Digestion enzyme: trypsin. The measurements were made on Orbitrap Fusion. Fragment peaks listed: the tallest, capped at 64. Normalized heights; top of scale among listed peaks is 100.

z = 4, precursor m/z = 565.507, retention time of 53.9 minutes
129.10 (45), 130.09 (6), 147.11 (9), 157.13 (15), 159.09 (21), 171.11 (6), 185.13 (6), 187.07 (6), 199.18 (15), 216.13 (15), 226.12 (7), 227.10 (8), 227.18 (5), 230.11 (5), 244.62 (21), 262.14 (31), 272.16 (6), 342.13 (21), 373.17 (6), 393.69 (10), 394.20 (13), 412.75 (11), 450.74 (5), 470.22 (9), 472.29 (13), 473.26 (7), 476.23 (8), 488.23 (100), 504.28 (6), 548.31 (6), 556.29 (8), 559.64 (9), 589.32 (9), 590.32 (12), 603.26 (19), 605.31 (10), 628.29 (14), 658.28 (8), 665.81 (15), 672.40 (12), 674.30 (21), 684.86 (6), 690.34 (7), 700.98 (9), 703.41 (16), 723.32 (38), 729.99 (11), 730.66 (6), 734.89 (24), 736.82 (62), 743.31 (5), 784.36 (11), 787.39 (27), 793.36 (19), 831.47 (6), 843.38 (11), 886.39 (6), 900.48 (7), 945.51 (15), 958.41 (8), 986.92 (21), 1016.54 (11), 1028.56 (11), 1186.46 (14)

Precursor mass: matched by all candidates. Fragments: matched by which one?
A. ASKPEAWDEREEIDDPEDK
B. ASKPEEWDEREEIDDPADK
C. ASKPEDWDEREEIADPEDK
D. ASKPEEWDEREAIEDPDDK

Candidate C: ASKPEDWDEREEIADPEDK.

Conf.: 0.99
Annotated peaks: y1-H2O+ = 129.10; y1-NH3+ = 130.09; y1+ = 147.11; internal IA-CO = 157.13; imm W = 159.09; internal IA = 185.13; internal AD = 187.07; internal SK = 216.13; internal PE = 227.10; y4++ = 244.62; y2+ = 262.14; internal PED = 342.13; y3-H2O+ = 373.17; y4-H2O+ = 470.22; y4+ = 488.23; y5+ = 603.26; b6+ = 628.29; y16+++ = 658.28; y11++ = 665.81; y6+ = 674.30; y17+++ = 700.98; y12++ = 723.32; y18+++ = 729.99; b12++ = 736.82; b13-H2O++ = 784.36; b13++ = 793.36; b15++ = 886.39; y16++ = 986.92